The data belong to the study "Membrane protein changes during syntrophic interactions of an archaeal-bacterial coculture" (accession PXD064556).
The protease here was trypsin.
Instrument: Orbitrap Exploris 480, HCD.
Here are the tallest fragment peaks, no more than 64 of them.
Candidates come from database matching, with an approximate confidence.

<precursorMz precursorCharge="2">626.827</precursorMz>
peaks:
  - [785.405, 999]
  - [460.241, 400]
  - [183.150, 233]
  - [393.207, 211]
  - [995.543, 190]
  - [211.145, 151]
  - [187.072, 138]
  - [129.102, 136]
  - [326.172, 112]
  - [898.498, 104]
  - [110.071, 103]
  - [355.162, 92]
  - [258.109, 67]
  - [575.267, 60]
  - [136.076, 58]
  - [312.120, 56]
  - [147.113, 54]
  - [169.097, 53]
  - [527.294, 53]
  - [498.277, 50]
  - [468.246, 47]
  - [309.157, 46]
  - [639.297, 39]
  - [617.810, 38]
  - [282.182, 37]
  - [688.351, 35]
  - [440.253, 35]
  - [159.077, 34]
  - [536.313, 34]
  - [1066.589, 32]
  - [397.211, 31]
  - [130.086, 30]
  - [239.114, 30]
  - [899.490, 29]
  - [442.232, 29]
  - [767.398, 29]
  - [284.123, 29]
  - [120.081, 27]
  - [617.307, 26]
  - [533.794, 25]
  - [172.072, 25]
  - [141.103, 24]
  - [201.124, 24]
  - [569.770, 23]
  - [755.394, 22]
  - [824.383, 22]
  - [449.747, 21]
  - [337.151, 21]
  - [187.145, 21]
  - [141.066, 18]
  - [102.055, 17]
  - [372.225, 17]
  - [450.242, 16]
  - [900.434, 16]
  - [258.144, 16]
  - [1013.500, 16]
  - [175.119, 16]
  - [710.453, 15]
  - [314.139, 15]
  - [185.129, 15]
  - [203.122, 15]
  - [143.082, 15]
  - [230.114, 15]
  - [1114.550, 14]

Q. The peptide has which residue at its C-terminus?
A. Lysine (K).

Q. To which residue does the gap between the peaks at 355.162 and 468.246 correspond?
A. The difference is 113.084, which corresponds to leucine or isoleucine (L/I), residue mass 113.084.

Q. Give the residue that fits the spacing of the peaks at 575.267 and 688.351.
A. Gap 113.084: leucine or isoleucine (L/I), residue mass 113.084.

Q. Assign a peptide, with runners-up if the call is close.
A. ADAPLPLDPSEK - firm

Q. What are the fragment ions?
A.
ion	m/z
imm(E)	102.06
y1-H2O	129.10
y1-NH3	130.09
internal AP-CO	141.10
y1	147.11
a2	159.08
internal AP	169.10
internal PL-CO	183.15
b2	187.07
internal PL	211.15
a3	230.11
b3	258.11
y2-H2O	258.14
internal APL	282.18
internal DAP	284.12
internal PLD	326.17
b4-H2O	337.15
b4	355.16
y7++	393.21
internal DAPL	397.21
a5	440.25
y4-H2O	442.23
y8++	449.75
y4	460.24
b5	468.25
y9++	498.28
y10++	533.79
y5	575.27
internal PLDPSE	639.30
y6	688.35
y7-H2O	767.40
y7	785.41
y8	898.50
y9	995.54
y10	1066.59

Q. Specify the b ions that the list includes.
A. b2, b3, b4 and b5.